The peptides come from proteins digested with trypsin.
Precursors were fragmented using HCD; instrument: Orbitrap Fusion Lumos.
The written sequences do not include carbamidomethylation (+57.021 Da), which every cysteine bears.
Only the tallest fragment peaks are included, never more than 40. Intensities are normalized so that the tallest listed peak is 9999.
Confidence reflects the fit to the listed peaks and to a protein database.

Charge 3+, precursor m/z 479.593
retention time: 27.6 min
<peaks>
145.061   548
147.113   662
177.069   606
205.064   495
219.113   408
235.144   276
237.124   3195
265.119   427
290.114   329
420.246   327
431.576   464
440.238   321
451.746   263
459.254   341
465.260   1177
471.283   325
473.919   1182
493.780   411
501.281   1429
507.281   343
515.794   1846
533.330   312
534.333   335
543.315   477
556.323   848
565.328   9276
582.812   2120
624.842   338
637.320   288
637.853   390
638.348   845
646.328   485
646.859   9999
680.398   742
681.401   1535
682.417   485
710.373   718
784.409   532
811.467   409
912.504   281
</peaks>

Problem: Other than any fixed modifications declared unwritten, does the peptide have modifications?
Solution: Yes, as follows: carbamylation on the N-terminus.

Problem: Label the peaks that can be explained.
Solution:
ion	m/z
b1	145.06
y1	147.11
b2-H2O	290.11
y10+++	431.58
b7++	459.25
prec-NH3+++	473.92
y8-NH3++	507.28
y8++	515.79
y9-H2O++	556.32
y9++	565.33
b10-NH3++	637.32
y10-H2O++	637.85
y10-NH3++	638.35
y10++	646.86
y7-NH3	912.50

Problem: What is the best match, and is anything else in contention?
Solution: [+43.0058]-TYVTPRRPFEK, probability 90%